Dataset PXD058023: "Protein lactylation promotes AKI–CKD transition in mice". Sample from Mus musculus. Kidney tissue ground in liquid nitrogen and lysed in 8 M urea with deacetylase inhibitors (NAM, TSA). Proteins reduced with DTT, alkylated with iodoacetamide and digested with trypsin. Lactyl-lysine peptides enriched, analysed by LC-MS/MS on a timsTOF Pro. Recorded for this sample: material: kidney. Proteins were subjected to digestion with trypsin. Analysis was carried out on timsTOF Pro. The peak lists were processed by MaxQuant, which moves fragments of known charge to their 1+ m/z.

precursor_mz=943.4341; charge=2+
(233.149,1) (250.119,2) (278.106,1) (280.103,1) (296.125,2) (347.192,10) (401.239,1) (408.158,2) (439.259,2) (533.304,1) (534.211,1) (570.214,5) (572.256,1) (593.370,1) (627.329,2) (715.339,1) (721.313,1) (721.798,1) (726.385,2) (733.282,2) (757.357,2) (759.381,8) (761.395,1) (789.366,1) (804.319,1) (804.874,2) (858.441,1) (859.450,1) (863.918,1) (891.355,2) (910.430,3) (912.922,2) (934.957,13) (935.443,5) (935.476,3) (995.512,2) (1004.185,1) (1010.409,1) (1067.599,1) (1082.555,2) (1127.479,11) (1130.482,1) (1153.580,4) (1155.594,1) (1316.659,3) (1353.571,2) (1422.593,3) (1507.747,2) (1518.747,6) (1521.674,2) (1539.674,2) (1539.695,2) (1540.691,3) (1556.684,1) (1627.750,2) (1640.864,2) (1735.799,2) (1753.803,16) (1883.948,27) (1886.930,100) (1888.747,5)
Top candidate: NYEYYASHVPESVK(+86.04)N, probability 0.90
Modified residues: hydroxyisobutyrylation on K14
Chemical formula: C85H120N20O29
Calculated mass: 1884.8530 Da
Precursor mass error: +0.3 ppm
Share of listed intensity explained: 30%
Backbone bonds with an ion: 9 of 14
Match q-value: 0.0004
Organism: Mus musculus
Measured neutral mass: 1884.854 Da
Residues whose order the peaks leave open: N1-Y2, E3-Y4, H8-V9, P10-E11, S12-V13
Ion assignments: a2 250.119 | y2 347.192 | SVK(+86.04) internal 401.239 | b4 570.214 | PESVK(+86.04) internal 627.329 | b5 733.282 | y6 759.381 | b6 804.319 | y13 2+ 804.874 | b7 891.355 | y8 995.512 | b8-H2O 1010.409 | y9 1082.555 | b9 1127.479 | y10 1153.580 | y11 1316.659 | b11 1353.571 | b12-H2O 1422.593 | b13-H2O 1521.674 | b13 1539.674 | b13 isotope 1540.691 | b14-H2O 1735.799 | b14 1753.803